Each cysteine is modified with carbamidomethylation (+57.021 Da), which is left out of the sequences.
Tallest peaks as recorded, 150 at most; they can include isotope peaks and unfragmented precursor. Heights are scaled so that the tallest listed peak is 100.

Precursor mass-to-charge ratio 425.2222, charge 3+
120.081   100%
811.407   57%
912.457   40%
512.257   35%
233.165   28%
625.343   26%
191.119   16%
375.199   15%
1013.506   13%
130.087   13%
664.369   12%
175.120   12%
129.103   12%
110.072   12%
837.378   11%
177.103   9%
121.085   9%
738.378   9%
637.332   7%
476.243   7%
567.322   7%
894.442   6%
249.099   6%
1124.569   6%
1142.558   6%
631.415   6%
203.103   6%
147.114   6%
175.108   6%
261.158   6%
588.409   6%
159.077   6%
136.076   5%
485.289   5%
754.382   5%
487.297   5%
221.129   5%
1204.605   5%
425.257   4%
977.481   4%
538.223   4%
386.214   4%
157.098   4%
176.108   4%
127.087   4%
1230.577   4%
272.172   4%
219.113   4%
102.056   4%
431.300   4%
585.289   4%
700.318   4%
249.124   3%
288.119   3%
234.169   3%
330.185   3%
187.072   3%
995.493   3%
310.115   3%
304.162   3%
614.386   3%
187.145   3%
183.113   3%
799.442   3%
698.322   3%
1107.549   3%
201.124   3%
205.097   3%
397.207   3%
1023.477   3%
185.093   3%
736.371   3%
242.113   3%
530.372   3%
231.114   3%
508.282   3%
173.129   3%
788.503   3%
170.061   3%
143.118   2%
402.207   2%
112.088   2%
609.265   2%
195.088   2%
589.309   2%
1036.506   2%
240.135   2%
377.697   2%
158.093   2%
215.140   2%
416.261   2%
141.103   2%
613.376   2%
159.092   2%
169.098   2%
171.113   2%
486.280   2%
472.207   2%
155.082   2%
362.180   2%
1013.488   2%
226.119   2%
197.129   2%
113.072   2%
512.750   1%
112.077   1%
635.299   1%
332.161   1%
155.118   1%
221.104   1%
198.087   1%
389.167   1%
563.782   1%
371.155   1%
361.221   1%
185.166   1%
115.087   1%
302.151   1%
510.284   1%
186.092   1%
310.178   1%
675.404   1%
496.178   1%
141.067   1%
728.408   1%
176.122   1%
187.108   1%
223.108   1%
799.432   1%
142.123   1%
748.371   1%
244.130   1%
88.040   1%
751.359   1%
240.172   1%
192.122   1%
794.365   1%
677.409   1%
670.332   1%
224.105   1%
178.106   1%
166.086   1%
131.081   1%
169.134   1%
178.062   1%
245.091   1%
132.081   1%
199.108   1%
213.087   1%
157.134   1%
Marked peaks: y1 +R = 175.120; y2 +E = 304.162; y3 +A = 375.199; y4 +H = 512.257; y5 +L = 625.343; y6 +E = 754.382; y6^2 = 377.697; y7 +G = 811.407; y8 +T = 912.457; y9 +T = 1013.506; b2 +LF = 261.158; y1-NH3 = 158.093; y6-H2O = 736.371; y8-H2O = 894.442; y9-H2O = 995.493; y10-H2O = 1142.558; a2 = 233.165; prec^2 = 637.332; TG-CO internal = 131.081; TG-H2O internal = 141.067; TG internal = 159.077; TT-CO internal = 175.108; TT-H2O internal = 185.093; GE internal = 187.072; TT internal = 203.103; FT-CO internal = 221.129; FT-H2O internal = 231.114; FT internal = 249.124; TGE internal = 288.119; TTGE internal = 389.167; imm E = 102.056; imm H = 110.072; imm R-NH3 = 112.088; imm F = 120.081; imm F 13C = 121.085; y1 13C = 176.122; a2 13C = 234.169
Best match: LFTTGELHAER
Est. probability: 99%
Modified residues: none; Chemical formula: C56H88N16O18; Monoisotopic mass: 1272.6463 Da; Mass error: -1.2 ppm; Matched intensity: 56%; Backbone bonds with an ion: 9 of 10; Order not shown by the fragments: L1-F2

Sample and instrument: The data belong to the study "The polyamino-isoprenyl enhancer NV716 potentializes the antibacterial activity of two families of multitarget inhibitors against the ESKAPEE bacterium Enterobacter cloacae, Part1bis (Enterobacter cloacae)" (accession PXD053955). The sample was taken from Enterobacter cloacae. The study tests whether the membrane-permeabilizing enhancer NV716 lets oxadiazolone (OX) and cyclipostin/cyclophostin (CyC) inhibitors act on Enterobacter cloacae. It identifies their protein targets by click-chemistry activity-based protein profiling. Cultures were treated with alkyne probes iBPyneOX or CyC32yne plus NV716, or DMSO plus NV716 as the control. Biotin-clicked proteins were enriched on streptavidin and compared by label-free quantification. The proteins were cleaved with trypsin. Run on Q Exactive Plus. These are deconvoluted peaks, so an ion of higher charge, the precursor included, can appear at its 1+ m/z.